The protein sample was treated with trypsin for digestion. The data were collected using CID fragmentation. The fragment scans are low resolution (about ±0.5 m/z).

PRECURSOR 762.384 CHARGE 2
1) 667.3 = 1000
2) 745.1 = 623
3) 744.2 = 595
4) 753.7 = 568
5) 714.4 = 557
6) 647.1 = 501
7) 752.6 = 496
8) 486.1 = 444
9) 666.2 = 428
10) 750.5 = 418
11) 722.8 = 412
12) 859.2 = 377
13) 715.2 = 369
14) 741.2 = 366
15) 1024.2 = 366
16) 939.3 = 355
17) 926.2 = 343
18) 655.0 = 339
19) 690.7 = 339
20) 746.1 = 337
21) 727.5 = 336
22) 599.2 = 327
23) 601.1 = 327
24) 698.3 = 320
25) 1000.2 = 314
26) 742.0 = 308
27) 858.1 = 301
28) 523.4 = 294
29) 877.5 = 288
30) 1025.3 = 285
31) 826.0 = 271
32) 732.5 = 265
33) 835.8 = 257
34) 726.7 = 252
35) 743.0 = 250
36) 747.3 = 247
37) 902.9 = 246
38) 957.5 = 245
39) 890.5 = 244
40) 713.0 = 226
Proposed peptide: GSLEITYLDEDLR
Conf.: fairly high, 90%
Also possible: nothing close
Elemental formula: C66H106N16O25
Calculated mass: 1522.7515 Da
Share of listed intensity explained: 12%
Cleavages seen: 3 of 12
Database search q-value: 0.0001
Neutral mass: 1522.753 Da
Assigned peaks: 601.1 [b6+], 647.1 [y5+], 877.5 [b8+], 1024.2 [y8+], 1025.3 [y8+ isotope]